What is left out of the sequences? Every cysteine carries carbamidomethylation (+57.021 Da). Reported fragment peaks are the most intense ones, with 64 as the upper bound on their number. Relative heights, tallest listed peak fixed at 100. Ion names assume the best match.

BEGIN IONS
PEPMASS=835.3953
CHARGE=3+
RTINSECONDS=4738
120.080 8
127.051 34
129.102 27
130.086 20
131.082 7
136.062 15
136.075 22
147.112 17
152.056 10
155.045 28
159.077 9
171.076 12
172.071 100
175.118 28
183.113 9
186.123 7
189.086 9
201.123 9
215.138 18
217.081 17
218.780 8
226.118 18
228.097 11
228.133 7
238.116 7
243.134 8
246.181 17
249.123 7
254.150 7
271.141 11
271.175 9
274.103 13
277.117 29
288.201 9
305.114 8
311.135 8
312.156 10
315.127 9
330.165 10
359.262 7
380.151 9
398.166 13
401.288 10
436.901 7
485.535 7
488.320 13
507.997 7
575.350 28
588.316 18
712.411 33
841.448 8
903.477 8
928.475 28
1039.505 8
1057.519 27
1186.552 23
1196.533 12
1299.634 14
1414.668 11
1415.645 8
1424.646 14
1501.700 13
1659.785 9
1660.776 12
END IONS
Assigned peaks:
172.071 b2
712.411 y6
155.045 b2-17
175.118 y1
575.350 y5
928.475 y8
1057.519 y9
1186.552 y10
215.138 int. EL-28
217.081 int. SE
1299.634 y11
1501.700 y13
274.103 int. ASD
488.320 y4
398.166 b5-17
1660.776 y15 isotope
171.076 int. ST-18
1414.668 y12
271.141 b3
330.165 int. SEL
401.288 y3
312.156 int. SEL-18
271.175 y2-17
1659.785 y15
159.077 int. SA
189.086 int. ST
201.123 int. LS
183.113 int. LS-18
288.201 y2
1039.505 y9-18
841.448 y7
243.134 int. EL
311.135 b4-17
131.082 int. SA-28
Proposed peptide: GNVGSTSELSASDLEESEHSSIIR
ID confidence: 0.99
Alternatives: none
Modifications: none; Elemental formula: C101H166N30O44; Mass error: -1.3 ppm; Share of listed intensity explained: 60%; Species: Proteus mirabilis; Observed mass: 2503.164 Da

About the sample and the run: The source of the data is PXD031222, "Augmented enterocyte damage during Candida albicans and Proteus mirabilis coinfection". The study's record names Candida albicans and Proteus mirabilis HI4320. The sample: strain: HI4320; medium: KBM cell culture medium; treatment: none (unconditioned medium); time: 5 h. The proteins had been digested by trypsin. Instrument of acquisition: Q Exactive HF.